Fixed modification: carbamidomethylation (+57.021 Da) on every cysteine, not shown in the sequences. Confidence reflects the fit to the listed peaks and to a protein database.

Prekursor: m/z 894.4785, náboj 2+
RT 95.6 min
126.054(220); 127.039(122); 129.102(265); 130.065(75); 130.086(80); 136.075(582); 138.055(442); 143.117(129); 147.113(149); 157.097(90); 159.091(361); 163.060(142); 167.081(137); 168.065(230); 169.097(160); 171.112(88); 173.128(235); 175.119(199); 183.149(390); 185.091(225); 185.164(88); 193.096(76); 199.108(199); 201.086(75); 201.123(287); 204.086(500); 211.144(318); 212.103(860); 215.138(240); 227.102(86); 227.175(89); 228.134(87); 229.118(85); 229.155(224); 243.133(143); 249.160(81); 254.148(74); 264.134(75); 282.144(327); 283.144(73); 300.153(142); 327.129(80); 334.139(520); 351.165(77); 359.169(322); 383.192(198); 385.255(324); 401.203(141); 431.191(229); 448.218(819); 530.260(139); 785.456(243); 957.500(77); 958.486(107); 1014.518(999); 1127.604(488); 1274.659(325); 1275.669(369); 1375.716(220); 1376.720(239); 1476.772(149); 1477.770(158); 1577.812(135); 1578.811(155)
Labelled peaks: 175.119 [y(1) +R]; 385.255 [y(3) +PL]; 785.456 [y(7)]; 957.500 [y(9) +GD]; 1014.518 [y(10) +G]; 1127.604 [y(11) +I]; 1274.659 [y(12) +F]; 1375.716 [y(13) +T]; 1476.772 [y(14) +T]; 1577.812 [y(15) +T]; 211.144 [b(2) +LP]; 183.149 [a(2)]; 228.134 [internal IGG]; 282.144 [internal PTT-H2O]; 300.153 [internal PTT]; 401.203 [internal PTTT]; 1275.669 [y(12) 13C]; 1376.720 [y(13) 13C]; 1477.770 [y(14) 13C]; 1578.811 [y(15) 13C]
Best match: LPTTTFIGGDESALPLR
Confidence: near certain
Alternative assignments: none found
Modified residues: none
Elemental formula: C80H130N20O26
Mass error: -2.3 ppm
Source protein: 2-oxoglutarate dehydrogenase complex component E1 (ogdha, A0A8M2BJT5)
Species: Danio rerio
Residues whose order the peaks leave open: L1-P2, G9-D10, E11-L14, P15-L16

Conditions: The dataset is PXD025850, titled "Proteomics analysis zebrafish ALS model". Sample from Danio rerio. Recorded for this sample: material: whole larvae; time: 6 days post fertilization. The digest was prepared with trypsin. The spectra were recorded on Q Exactive.